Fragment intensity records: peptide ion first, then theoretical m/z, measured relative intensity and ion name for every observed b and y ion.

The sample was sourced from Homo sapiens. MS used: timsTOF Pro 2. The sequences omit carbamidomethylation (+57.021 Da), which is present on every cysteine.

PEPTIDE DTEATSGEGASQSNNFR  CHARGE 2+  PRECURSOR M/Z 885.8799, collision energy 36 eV
(417.162, 528) = b4 | (518.209, 585) = b5 | (637.305, 185) = y5 | (919.364, 528) = b10 | (980.454, 157) = y9
(1109.497, 999) = y10 | (1134.455, 542) = b12 | (1335.530, 757) = b14 | (1354.598, 599) = y13

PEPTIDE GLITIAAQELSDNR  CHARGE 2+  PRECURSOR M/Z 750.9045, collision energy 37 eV
(284.197, 201) = b3 | (289.162, 215) = y2 | (385.245, 475) = b4 | (404.189, 156) = y3 | (491.221, 398) = y4
(498.329, 84) = b5 | (569.366, 181) = b6 | (604.305, 524) = y5 | (640.403, 90) = b7 | (733.348, 328) = y6
(768.461, 126) = b8 | (861.406, 300) = y7 | (897.504, 138) = b9 | (932.443, 373) = y8 | (1003.480, 999) = y9
(1010.588, 120) = b10 | (1097.620, 104) = b11 | (1116.564, 253) = y10 | (1212.647, 48) = b12 | (1217.612, 127) = y11
(1326.690, 20) = b13 | (1330.696, 88) = y12

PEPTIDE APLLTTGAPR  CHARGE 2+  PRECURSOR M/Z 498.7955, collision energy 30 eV
(282.181, 159) = b3 | (597.361, 111) = b6 | (654.382, 82) = b7 | (715.410, 751) = y7 | (725.419, 84) = b8
(822.472, 75) = b9 | (828.494, 999) = y8

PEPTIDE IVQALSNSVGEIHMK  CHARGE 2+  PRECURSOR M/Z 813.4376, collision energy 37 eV
(412.255, 613) = b4 | (415.212, 283) = y3 | (525.340, 471) = b5 | (528.296, 679) = y4 | (714.360, 528) = y6
(726.414, 547) = b7 | (813.429, 735) = y7 | (813.446, 999) = b8 | (900.461, 94) = y8 | (1014.504, 443) = y9
(1101.536, 330) = y10 | (1413.715, 424) = y13

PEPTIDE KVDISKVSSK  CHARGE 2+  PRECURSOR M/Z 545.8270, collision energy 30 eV
(234.145, 450) = y2 | (321.177, 248) = y3 | (343.198, 358) = b3 | (420.245, 300) = y4 | (456.282, 191) = b4
(543.314, 214) = b5 | (548.340, 445) = y5 | (635.372, 543) = y6 | (671.409, 248) = b6 | (748.456, 248) = y7
(770.477, 375) = b7 | (857.509, 375) = b8 | (863.483, 999) = y8 | (944.541, 191) = b9 | (962.552, 670) = y9